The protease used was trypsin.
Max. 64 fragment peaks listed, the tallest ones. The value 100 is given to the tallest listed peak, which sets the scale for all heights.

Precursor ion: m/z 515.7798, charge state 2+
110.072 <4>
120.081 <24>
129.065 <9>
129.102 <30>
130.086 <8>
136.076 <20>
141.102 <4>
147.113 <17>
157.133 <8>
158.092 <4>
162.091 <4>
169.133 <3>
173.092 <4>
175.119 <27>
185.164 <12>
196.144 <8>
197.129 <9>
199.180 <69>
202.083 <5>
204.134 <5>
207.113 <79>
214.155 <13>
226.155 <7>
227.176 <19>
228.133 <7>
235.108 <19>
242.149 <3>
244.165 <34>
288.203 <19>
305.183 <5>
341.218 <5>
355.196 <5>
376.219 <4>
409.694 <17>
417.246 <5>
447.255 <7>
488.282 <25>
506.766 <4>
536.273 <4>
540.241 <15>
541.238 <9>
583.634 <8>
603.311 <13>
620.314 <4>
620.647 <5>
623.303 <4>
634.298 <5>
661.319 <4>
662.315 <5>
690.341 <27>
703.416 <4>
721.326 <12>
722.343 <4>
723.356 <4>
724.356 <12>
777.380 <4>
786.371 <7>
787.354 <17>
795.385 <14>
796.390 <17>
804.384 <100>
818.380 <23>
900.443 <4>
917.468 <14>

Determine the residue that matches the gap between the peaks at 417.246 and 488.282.
The gap amounts to 71.036; the matching residue is alanine (A) at residue mass 71.037.

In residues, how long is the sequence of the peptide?
9 residues in total.

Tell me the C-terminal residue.
Arginine, i.e. R.

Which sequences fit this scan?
{"LLNSDAELR": 0.99}

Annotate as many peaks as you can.
804.384 y7 | 199.180 a2 | 175.119 y1 | 690.341 y6 | 488.282 y4 | 227.176 b2 | 288.203 y2 | 787.354 y7-17 | 917.468 y8 | 603.311 y5 | 786.371 y7-18 | 228.133 internal LN | 341.218 b3 | 417.246 y3 | 202.083 internal NS | 900.443 y8-17 | 158.092 y1-17